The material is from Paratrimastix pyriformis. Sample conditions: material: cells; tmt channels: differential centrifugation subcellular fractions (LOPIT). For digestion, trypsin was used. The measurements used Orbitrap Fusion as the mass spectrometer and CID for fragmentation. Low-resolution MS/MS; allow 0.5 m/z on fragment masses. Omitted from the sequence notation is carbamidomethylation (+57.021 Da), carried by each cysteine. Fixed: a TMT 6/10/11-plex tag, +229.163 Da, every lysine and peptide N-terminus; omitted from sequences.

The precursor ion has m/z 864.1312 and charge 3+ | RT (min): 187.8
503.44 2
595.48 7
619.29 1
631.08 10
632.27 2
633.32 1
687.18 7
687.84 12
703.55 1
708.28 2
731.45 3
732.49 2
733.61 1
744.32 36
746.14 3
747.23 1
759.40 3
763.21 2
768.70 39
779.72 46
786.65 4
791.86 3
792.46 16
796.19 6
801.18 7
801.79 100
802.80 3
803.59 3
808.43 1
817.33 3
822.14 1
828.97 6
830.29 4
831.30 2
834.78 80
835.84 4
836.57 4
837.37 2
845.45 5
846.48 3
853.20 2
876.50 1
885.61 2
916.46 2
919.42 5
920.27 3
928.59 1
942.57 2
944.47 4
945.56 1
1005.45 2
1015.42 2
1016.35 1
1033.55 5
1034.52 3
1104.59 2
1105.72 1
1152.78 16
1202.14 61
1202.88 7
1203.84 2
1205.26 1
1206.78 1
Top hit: MTTVVDELAALLANPNPDHAVVA, 0.90
Molecular formula: C111[13C]4H189N28[15N]O36S | Monoisotopic mass: 2589.3675 Da | Error: +1.6 ppm | Intensity explained: 22% | Bonds covered: 5 of 22 | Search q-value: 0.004 | Species: Paratrimastix pyriformis | Precursor neutral mass: 2589.372 Da | Cleavage: one end was not made by the enzyme | Stretches of unproven order: M1-A10, P15-A23
Annotation: 779.72 is b13++ | 744.32 is b12++ | 687.84 is b11++ | 631.08 is b10++ | 919.42 is y9+ | 1033.55 is y10+ | 836.57 is b14++ | 920.27 is y9+ isotope | 1034.52 is y10+ isotope